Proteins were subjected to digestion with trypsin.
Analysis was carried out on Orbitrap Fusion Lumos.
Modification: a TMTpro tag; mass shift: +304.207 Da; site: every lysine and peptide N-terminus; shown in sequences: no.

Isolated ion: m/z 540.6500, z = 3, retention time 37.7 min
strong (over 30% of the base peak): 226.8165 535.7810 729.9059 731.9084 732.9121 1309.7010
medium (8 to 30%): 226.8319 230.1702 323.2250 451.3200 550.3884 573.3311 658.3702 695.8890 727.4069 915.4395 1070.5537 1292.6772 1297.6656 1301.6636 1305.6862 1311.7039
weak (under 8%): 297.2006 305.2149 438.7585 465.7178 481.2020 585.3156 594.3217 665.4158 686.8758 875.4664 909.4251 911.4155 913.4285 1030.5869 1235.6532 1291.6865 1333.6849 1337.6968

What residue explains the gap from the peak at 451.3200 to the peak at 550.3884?
The difference is 99.0684, which corresponds to valine (V), residue mass 99.0684.

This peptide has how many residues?
The peptide is 9 residues long.

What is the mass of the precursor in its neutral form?
1618.928 Da; that is (m/z − 1.00728) times 3.

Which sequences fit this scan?
REPGPNDVK
Est. probability: 99%
Alternative assignments: none

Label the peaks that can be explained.
tag ion at 305.2149, y5^2 at 438.7585, y1 at 451.3200, int PGPND at 481.2020, b7^2 at 535.7810, y2 at 550.3884, b2-NH3 at 573.3311, b8^2 at 585.3156, y3 at 665.4158, b4-NH3 at 727.4069, y7 at 1030.5869, b7 at 1070.5537

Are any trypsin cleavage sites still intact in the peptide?
Missed cleavage count: 1; located after R1.

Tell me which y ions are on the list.
y1, y2, y3, y5 and y7.

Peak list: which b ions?
b7 and b8.

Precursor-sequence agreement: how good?
The calculated value is m/z 540.6502, and the resulting error is -0.4 ppm.